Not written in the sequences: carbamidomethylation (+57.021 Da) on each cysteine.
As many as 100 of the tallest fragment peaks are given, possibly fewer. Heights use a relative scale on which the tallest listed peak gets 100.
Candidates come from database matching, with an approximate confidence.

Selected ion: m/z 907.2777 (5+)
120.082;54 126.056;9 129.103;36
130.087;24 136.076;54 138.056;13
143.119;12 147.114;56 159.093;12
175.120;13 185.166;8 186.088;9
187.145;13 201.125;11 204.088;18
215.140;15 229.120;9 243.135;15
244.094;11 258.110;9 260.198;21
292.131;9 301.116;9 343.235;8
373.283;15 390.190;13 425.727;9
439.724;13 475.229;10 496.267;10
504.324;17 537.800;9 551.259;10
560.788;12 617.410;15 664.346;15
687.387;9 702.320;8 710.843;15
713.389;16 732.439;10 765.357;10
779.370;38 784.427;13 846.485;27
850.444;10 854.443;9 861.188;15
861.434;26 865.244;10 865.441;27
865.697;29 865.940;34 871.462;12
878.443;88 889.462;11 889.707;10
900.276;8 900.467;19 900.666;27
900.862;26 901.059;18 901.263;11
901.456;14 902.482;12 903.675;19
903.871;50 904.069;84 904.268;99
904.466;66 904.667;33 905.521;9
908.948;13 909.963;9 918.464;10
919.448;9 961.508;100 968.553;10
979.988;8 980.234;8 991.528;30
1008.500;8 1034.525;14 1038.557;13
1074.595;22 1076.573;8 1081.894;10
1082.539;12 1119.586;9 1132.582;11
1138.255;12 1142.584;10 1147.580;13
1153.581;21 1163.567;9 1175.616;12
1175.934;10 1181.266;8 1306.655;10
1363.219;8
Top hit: unknown

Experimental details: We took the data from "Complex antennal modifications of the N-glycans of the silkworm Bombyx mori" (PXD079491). The sample comes from Bombyx mori. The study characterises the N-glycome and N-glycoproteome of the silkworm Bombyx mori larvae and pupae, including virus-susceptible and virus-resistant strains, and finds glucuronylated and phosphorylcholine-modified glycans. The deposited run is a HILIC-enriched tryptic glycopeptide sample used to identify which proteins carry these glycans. Silkworm proteins, HILIC-enriched and trypsin-digested in solution (or gel bands in-gel digested), run on an Ultimate 3000 nano-HPLC with PepMap precolumn and a Q Exactive HF by LC-MS/MS. Sample details: extract: HILIC glycopeptide enrichment, trypsin in-solution digest. Protease used: trypsin. Data were collected with HCD fragmentation on Q Exactive HF.